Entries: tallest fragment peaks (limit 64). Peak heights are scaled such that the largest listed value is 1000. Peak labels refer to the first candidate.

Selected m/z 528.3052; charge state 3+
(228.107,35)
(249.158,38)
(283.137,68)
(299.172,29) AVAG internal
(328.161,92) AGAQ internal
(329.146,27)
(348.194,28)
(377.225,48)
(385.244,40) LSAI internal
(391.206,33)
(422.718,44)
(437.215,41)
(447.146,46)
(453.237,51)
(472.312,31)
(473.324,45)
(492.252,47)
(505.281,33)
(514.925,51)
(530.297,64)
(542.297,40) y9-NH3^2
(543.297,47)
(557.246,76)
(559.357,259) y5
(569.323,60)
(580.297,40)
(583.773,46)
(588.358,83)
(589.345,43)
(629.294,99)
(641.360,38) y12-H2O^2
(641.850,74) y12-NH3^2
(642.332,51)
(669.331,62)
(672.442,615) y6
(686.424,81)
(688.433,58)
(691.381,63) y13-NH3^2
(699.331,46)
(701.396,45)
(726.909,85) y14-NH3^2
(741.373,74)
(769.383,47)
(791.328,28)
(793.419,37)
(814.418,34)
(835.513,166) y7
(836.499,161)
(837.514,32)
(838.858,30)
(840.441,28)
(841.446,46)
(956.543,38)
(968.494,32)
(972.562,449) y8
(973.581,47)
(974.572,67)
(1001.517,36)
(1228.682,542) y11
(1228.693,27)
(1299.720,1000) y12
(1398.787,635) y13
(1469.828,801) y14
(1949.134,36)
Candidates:
1. IAVAGAQHYLSAILR, 99%
Modifications: none
Precursor error: -3.4 ppm
Intensity explained: 68%
Bond coverage: 8 of 14
Precursor neutral mass: 1581.894 Da

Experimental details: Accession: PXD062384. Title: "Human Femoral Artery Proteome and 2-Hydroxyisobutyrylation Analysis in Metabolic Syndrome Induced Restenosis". Sample organism: Homo sapiens. Enzymatic digestion was performed using trypsin. MS/MS acquired on timsTOF Pro. Multiply charged fragments may be listed at their singly charged m/z, since the data were charge-deconvoluted.